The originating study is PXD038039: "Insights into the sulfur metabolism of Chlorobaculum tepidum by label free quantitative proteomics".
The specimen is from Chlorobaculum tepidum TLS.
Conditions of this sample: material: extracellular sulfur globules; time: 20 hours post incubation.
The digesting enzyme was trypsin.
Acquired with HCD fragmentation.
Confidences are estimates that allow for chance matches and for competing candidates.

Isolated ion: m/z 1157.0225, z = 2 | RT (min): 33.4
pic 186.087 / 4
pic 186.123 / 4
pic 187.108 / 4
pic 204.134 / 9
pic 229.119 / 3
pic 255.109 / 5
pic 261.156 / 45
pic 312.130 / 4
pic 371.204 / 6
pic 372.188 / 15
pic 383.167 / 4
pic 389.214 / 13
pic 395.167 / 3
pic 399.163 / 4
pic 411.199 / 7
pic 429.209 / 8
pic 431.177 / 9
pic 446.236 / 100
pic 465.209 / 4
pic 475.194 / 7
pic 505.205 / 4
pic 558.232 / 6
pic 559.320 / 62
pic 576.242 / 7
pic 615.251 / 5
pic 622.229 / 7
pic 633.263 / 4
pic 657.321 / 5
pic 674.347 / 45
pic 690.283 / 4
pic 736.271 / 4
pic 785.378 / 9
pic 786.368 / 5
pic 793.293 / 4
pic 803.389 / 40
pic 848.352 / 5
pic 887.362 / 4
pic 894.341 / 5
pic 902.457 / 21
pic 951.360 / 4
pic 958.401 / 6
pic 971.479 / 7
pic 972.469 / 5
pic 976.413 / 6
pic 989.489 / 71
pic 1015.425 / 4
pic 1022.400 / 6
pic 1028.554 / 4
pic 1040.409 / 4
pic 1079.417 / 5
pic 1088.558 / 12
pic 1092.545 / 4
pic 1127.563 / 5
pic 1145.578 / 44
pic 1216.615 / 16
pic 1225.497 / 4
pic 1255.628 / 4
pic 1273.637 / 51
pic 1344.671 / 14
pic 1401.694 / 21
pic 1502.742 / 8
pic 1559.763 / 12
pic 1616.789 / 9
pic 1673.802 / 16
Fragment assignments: {"204.134": "y2", "261.156": "y3", "389.214": "y4", "446.236": "y5", "559.320": "y6", "674.347": "y7", "803.389": "y8", "902.457": "y9", "989.489": "y10", "1088.558": "y11", "1145.578": "y12", "1216.615": "y13", "1273.637": "y14", "1344.671": "y15", "1401.694": "y16", "1502.742": "y17", "1559.763": "y18", "1616.789": "y19", "1673.802": "y20", "1040.409": "b13", "1225.497": "b16", "186.123": "y2-H2O", "187.108": "y2-NH3", "371.204": "y4-H2O", "372.188": "y4-NH3", "429.209": "y5-NH3", "657.321": "y7-NH3", "785.378": "y8-H2O", "786.368": "y8-NH3", "971.479": "y10-H2O", "972.469": "y10-NH3", "1127.563": "y12-H2O", "1255.628": "y14-H2O", "475.194": "b6-H2O", "576.242": "b7-CH4SO", "622.229": "b7-H2O", "633.263": "b8-CH4SO", "690.283": "b9-CH4SO", "736.271": "b9-H2O", "793.293": "b10-H2O", "848.352": "b11-CH4SO", "894.341": "b11-H2O", "951.360": "b12-H2O", "976.413": "b13-CH4SO", "1022.400": "b13-H2O", "1079.417": "b14-H2O", "186.087": "int GQ", "229.119": "int VE", "431.177": "int SVED"}
Top hit: AGYGSGM(ox)GGGTGAGAGVSVEDIGQGGK
Match confidence: very strong
Theoretical neutral mass: 2312.0339 Da
Share of listed intensity explained: 92%
Bond coverage: 19 of 26
Source protein: Peptidoglycan-associated lipoprotein (pal, Q8KEP8)
Measured neutral mass: 2312.030 Da